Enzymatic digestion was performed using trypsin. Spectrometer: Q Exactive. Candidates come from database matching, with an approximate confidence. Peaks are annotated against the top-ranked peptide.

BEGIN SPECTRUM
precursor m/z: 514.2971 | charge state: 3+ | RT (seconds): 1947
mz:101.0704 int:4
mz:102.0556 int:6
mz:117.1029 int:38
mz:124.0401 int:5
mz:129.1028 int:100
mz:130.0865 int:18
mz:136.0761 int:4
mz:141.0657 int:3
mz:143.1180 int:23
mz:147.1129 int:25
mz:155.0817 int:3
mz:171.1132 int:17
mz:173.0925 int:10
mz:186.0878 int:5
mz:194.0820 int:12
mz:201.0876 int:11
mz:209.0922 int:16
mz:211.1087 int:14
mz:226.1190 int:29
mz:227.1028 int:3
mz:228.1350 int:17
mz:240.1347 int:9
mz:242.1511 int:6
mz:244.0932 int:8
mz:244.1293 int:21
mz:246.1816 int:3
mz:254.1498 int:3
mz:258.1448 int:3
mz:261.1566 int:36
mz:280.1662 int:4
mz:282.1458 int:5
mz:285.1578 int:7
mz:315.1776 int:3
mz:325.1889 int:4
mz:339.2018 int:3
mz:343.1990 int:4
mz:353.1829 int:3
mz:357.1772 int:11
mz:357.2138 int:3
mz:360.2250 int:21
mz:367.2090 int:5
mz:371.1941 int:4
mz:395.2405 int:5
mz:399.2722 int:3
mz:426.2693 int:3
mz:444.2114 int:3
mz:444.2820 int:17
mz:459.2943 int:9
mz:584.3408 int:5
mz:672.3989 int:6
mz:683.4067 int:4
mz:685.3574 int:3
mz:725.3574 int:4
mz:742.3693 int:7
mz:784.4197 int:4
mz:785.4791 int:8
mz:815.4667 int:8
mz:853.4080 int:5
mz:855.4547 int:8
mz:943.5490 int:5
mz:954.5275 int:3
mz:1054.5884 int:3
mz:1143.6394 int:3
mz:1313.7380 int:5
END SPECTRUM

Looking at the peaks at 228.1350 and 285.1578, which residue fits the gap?
The step is 57.0228; glycine (G) has residue mass 57.0215 and matches it.

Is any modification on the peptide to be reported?
Negative.

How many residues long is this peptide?
The peptide has 14 residues.

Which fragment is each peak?
147.1129 → y(1)
261.1566 → y(2)
360.2250 → y(3)
459.2943 → y(4)
815.4667 → y(7)
1143.6394 → y(10)
1313.7380 → y(12)
228.1350 → b(2)
285.1578 → b(3)
129.1028 → y(1)-H2O
130.0865 → y(1)-NH3
244.1293 → y(2)-NH3
343.1990 → y(3)-NH3
683.4067 → y(6)-NH3
1054.5884 → y(9)-H2O
211.1087 → b(2)-NH3
242.1511 → int. GLA
357.1772 → int. DQL
371.1941 → int. GLAE
426.2693 → int. LVVN
444.2114 → int. AEKD
101.0704 → imm(Q)
102.0556 → imm(E)

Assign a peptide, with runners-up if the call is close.
VQGLAEKDQLVVNK, high, 99%
Apparently also in the isolation window: DKIEVPTVK (2+, m/z 514.81): y(2) 246.1816, b(3) 357.2138, y(4) 444.2820, y(6) 672.3989, y(7) 785.4791